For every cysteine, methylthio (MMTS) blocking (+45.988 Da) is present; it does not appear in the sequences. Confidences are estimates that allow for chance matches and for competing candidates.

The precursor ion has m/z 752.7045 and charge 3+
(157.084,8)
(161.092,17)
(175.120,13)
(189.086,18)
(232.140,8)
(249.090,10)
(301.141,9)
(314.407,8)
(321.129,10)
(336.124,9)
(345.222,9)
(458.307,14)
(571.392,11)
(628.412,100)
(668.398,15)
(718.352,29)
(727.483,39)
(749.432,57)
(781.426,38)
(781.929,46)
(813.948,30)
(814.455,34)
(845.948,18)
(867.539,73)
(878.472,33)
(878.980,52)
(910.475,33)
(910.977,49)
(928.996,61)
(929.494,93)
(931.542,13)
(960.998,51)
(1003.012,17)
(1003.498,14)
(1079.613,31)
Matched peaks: y1 at 175.120; y2 at 232.140; y3 at 345.222; y4 at 458.307; y5 at 571.392; y6 at 628.412; y7 at 727.483; y9 at 931.542; y14++ at 781.426; y15++ at 845.948; y16++ at 910.475; y17++ at 960.998; b2 at 189.086; b3 at 336.124; y9-CH4SO at 867.539; y11-CH4SO at 1079.613; y14-CH4SO++ at 749.432; y15-CH4SO++ at 813.948; y16-CH4SO++ at 878.472; y17-CH4SO++ at 928.996; a2 at 161.092; y14++ iso1 at 781.929; y15-CH4SO++ iso1 at 814.455; y16-CH4SO++ iso1 at 878.980; y16++ iso1 at 910.977; y17-CH4SO++ iso1 at 929.494
Candidates:
#1 TSM[+15.9949]TEEYRVPDGM[+15.9949]VGLIIGR | near certain, 99%
Calculated mass: 2255.0926 Da; Precursor mass error: -0.4 ppm; Explained intensity: 89%; Bond coverage: 13 of 19; Species: Homo sapiens; Order not fixed by the main ion series: T1-S2, Y7-D11, G12-M13

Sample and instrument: The sample was obtained from Homo sapiens. Experimental condition: material: nuclear extract of leukemia cells; extract: BRD4 immunopurification, on-bead digest. The protease used was trypsin. Data were collected with HCD fragmentation on Q Exactive.